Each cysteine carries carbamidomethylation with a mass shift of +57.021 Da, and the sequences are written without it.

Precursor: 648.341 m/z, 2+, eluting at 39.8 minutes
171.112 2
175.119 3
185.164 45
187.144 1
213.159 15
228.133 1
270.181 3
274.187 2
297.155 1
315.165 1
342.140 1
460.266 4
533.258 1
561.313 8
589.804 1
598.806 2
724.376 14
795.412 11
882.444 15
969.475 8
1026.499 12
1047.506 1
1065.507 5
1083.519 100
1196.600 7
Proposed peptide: VLGGSSAYTWVR (99%)
Modifications: none
Elemental formula: C59H90N16O17
Monoisotopic mass: 1294.6670 Da
Explained intensity: 98%
Bond coverage: 11 of 11
From protein: GDP-fucose transporter 1 (SLC35C1, Q96A29)
Protein positions: 330-341
Organism: Homo sapiens
Measured neutral mass: 1294.667 Da
Stretches of unproven order: none
Peak labels:
175.119,y1
274.187,y2
460.266,y3
561.313,y4
724.376,y5
795.412,y6
882.444,y7
969.475,y8
1026.499,y9
1083.519,y10
1196.600,y11
598.806,y11++
213.159,b2
270.181,b3
1065.507,y10-H2O
533.258,y10-H2O++
589.804,y11-H2O++
185.164,a2
171.112,int(LG)
228.133,int(LGG)
315.165,int(LGGS)

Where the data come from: The sample under study is from Homo sapiens. For these spectra the fragmentation method was HCD.